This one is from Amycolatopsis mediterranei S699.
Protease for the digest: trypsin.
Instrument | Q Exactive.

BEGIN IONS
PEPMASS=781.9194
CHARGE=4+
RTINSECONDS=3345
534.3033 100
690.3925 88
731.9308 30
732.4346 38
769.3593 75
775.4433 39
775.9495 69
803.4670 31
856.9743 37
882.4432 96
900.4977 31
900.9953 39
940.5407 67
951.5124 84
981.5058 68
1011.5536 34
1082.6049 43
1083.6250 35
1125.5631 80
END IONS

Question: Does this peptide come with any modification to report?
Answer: Modifications to report: none.

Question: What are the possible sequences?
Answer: DWRPDVIVSGVTSYSGPLLAAHLGVPYVR 0.99

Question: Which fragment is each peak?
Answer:
534.3033: y4
690.3925: y6
731.9308: y14(2+)
732.4346: y14(2+)+i
769.3593: b6
775.4433: y15(2+)
775.9495: y15(2+)+i
803.4670: y7
856.9743: y16(2+)
882.4432: b7
900.4977: y17(2+)
900.9953: y17(2+)+i
940.5407: y8
981.5058: b8
1011.5536: y9
1082.6049: y10
1125.5631: b10

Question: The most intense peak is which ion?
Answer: The annotation at m/z 534.3033 is y4, which stands for the last 4 residues (PYVR), charge 1+.

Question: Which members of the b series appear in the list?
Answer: b6, b7, b8 and b10.

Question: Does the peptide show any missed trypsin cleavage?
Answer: None present.

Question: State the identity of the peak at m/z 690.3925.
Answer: You are looking at y6 at m/z 690.3925, which corresponds to the last 6 residues (GVPYVR), charge 1+.